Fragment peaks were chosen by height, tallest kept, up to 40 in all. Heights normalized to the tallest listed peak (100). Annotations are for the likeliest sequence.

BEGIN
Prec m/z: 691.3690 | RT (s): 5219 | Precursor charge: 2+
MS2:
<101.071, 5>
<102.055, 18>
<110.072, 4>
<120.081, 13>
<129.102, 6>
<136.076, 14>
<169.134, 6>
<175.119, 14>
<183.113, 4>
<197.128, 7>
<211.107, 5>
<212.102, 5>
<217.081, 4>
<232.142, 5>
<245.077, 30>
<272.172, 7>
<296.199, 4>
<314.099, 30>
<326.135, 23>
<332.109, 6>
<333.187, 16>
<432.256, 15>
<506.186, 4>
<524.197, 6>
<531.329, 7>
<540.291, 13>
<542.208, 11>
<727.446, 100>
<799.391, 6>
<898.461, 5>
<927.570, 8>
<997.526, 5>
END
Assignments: y(1) at 175.119 | y(2) at 232.142 | y(3) at 333.187 | y(4) at 432.256 | y(5) at 531.329 | y(7) at 727.446 | y(9) at 927.570 | b(2) at 211.107 | b(3) at 326.135 | b(5) at 542.208 | b(5)-H2O at 524.197 | a(2) at 183.113 | PV-CO internal at 169.134 | PV internal at 197.128 | ES internal at 217.081 | DE internal at 245.077 | PVV internal at 296.199 | DES-H2O internal at 314.099 | DES internal at 332.109 | Q immonium at 101.071 | E immonium at 102.055
What it could be:
* (pyro)-QVDESLPVVVTGR, 99%
Modified residues: cyclisation to pyroglutamate on the N-terminus
Mass error: -1.0 ppm
Matched intensity: 80%
Bonds covered: 10 of 12
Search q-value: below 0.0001
Precursor neutral mass: 1380.723 Da
Residues whose order the peaks leave open: Q1-V2, P7-V8

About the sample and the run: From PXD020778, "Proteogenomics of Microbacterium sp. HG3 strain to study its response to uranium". The sample originates from Microbacterium sp. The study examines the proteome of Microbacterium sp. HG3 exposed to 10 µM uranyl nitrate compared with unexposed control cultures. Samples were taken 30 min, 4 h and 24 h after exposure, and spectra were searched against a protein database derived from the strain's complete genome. Recorded for this sample: strain: HG3. The protease used was trypsin. Spectrometer: Q Exactive HF.